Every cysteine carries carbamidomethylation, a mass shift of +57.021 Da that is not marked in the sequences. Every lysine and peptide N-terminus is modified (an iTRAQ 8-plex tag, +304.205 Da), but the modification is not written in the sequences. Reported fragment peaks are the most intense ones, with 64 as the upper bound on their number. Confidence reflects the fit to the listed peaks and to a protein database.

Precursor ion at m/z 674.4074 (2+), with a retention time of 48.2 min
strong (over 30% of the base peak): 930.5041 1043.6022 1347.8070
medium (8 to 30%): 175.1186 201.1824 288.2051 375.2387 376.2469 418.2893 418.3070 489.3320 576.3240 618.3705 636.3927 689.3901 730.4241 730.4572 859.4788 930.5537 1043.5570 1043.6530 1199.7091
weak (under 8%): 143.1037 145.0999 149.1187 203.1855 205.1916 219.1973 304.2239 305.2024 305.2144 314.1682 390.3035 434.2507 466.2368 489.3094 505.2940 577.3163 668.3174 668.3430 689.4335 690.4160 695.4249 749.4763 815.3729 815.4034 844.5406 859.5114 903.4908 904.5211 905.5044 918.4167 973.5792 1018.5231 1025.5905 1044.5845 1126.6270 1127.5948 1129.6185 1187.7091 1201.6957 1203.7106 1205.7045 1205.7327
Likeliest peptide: LAELLEVTR (near certain)
Modified residues: only the fixed ones | Chemical formula: C53[13C]7H106N15[15N]O18 | Monoisotopic mass: 1346.8076 Da | Error: -5.5 ppm | Bonds covered: 6 of 8 | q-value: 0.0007 | Protein match: t-SNARE coiled-coil homology domain-containing protein (STX11, A0ABI7WTB0) | Position in protein: 37-45 | Organism: Felis catus | Measured neutral mass: 1346.800 Da
Peak assignments: 175.12 y1 | 375.24 y3 | 730.46 y6 | 859.48 y7 | 418.29 b1 | 489.33 b2 | 618.37 b3 | 844.54 b5 | 973.58 b6 | 390.30 a1 | 1347.81 parent

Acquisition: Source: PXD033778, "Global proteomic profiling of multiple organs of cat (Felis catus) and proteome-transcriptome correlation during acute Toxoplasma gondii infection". This one is from Felis catus. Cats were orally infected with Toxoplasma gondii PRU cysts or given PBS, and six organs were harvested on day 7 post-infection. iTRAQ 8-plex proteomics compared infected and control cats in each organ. Protein cleavage by trypsin. Spectra from TripleTOF 5600.